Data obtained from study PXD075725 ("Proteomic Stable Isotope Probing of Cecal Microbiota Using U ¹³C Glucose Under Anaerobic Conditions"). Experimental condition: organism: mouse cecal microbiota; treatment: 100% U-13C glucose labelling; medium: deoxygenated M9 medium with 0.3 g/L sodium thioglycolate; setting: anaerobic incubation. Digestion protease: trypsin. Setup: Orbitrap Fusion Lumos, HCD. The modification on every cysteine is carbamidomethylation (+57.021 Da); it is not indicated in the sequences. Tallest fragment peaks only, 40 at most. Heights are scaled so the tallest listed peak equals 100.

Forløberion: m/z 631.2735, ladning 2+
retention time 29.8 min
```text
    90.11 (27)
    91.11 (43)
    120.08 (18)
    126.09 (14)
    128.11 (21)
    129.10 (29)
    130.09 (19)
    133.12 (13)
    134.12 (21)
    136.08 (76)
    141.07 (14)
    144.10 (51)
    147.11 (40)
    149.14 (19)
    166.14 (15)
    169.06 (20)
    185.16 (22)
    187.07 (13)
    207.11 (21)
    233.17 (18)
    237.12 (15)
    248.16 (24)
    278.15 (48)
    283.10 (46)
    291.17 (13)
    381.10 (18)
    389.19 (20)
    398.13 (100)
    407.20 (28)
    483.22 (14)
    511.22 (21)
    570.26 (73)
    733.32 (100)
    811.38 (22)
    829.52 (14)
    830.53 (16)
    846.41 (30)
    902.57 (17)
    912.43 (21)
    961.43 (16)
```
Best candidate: EGNDLYYEMK
P(correct): 0.99
Alternative assignments: none found
Modified residues: none | Theoretical neutral mass: 1260.5333 Da | Intensity explained: 58% | Cleavages seen: 8 of 9 | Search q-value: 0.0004 | Order taken from the database: E1-G2
Peaks accounted for: {"129.10": "y1-H2O", "130.09": "y1-NH3", "136.08": "imm. Y", "147.11": "y1", "169.06": "b2-H2O", "187.07": "b2", "278.15": "y2", "283.10": "b3-H2O", "389.19": "y3-H2O", "398.13": "b4-H2O", "407.20": "y3", "511.22": "b5-H2O", "570.26": "y4", "733.32": "y5", "846.41": "y6", "961.43": "y7"}